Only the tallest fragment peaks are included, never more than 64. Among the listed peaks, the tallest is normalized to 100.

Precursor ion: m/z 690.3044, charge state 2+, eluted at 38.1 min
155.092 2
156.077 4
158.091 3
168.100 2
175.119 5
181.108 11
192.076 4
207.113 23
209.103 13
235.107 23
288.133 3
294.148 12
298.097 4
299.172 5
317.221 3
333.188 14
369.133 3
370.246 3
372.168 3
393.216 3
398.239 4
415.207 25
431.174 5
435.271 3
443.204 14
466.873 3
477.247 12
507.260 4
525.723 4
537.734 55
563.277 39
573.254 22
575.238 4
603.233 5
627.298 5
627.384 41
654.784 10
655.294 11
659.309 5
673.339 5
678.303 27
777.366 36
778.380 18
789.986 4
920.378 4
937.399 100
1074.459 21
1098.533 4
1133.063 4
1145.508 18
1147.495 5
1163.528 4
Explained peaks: 175.12 (y(1) +R), 333.19 (y(3) +GT), 563.28 (y(5) +TE), 678.30 (y(6) +D), 777.37 (y(7) +V), 937.40 (y(8) +C(+57.02)), 1074.46 (y(9) +H), 537.73 (y(9)++), 1145.51 (y(10) +A), 573.25 (y(10)++), 654.78 (y(11)++ +Y), 235.11 (b(2) +AY), 443.20 (b(4) +AH), 603.23 (b(5) +C(+57.02)), 158.09 (y(1)-NH3), 920.38 (y(8)-NH3), 288.13 (b(3)-H2O), 207.11 (a(2)), 415.21 (a(4)), 575.24 (a(5)), 181.11 (int(AH-CO)), 209.10 (int(AH)), 298.10 (int(HC(+57.02))), 369.13 (int(AHC(+57.02))), 372.17 (int(YAH))
Proposed peptide: AYAHC(+57.02)VDTEGTR
Match probability: 99%
Molecular formula: C56H86N18O21S
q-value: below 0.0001
Residues the ladder does not order: T8-E9, G10-T11

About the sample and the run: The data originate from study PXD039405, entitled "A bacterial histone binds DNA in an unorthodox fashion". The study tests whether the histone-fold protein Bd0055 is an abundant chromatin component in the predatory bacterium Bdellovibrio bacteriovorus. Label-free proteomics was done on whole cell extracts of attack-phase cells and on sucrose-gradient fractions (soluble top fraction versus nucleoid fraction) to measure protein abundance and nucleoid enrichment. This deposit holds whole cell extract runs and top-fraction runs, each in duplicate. The peptides result from digestion with trypsin. Acquired with HCD fragmentation.